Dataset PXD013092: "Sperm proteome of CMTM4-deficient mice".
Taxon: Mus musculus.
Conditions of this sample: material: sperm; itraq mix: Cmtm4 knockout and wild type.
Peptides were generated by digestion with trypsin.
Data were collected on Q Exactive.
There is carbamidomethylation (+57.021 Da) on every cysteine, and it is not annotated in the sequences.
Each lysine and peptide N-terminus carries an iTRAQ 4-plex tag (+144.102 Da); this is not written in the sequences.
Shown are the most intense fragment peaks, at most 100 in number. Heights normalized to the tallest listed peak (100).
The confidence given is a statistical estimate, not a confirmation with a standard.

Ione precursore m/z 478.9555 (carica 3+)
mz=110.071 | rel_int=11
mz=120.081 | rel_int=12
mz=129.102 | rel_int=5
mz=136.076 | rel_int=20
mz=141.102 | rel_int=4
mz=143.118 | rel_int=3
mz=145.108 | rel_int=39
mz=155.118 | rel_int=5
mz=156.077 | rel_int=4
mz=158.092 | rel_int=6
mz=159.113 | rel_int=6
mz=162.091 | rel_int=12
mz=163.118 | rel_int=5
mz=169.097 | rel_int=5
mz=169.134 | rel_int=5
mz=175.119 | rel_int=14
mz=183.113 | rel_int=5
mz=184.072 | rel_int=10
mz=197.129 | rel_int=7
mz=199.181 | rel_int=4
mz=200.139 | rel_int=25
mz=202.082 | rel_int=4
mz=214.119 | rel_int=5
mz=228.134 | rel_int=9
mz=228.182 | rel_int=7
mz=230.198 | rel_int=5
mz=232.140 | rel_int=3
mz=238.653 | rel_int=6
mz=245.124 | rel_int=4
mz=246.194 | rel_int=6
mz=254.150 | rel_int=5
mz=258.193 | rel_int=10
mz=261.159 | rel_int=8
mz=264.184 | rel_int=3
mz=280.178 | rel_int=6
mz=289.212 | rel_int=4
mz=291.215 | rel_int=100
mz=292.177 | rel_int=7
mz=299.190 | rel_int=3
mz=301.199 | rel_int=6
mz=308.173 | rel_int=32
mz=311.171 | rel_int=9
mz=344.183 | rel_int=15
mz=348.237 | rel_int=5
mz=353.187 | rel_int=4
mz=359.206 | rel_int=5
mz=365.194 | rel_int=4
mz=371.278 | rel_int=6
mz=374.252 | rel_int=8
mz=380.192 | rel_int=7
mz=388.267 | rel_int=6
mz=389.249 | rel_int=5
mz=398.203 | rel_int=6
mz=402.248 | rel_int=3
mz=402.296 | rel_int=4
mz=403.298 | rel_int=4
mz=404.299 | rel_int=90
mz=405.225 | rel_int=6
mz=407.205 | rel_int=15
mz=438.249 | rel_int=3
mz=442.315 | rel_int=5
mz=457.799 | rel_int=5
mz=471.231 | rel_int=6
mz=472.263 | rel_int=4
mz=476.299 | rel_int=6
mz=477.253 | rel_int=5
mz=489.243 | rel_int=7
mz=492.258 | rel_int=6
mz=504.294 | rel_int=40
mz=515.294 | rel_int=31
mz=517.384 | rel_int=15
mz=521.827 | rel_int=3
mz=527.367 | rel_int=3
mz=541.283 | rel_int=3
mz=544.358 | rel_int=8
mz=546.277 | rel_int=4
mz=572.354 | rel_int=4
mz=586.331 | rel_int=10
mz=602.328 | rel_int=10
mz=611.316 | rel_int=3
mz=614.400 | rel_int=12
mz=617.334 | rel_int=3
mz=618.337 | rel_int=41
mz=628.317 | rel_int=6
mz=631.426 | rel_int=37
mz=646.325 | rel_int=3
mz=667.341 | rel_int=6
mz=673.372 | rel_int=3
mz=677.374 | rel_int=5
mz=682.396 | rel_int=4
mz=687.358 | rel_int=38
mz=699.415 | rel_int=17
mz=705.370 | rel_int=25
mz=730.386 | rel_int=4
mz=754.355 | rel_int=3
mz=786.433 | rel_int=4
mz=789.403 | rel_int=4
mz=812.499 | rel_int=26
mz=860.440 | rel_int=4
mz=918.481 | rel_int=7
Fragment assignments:
m/z 136.08: Y immonium
m/z 145.11: intact tag
m/z 169.13: PV-CO internal
m/z 184.07: NS-H2O internal
m/z 197.13: PV internal
m/z 200.14: NI-CO internal
m/z 202.08: NS internal
m/z 214.12: VN internal
m/z 228.13: NI internal
m/z 280.18: a1
m/z 291.22: y1
m/z 308.17: b1
m/z 311.17: PVN internal
m/z 398.20: PVNS internal
m/z 404.30: y2
m/z 405.23: b2
m/z 476.30: a3
m/z 504.29: b3
m/z 517.38: y3
m/z 611.32: PVNSVN internal
m/z 614.40: y4-NH3
m/z 618.34: b4
m/z 631.43: y4
m/z 677.37: a5
m/z 687.36: b5-H2O
m/z 705.37: b5
m/z 786.43: b6-H2O
m/z 918.48: b7
Peptide candidates: {"YPVNSVNILK": "confident"}
Formula: C61[13C]6H111N15[15N]2O17 | Source protein: T-complex protein 1 subunit alpha (Tcp1, P11983) | Position in protein: 190-199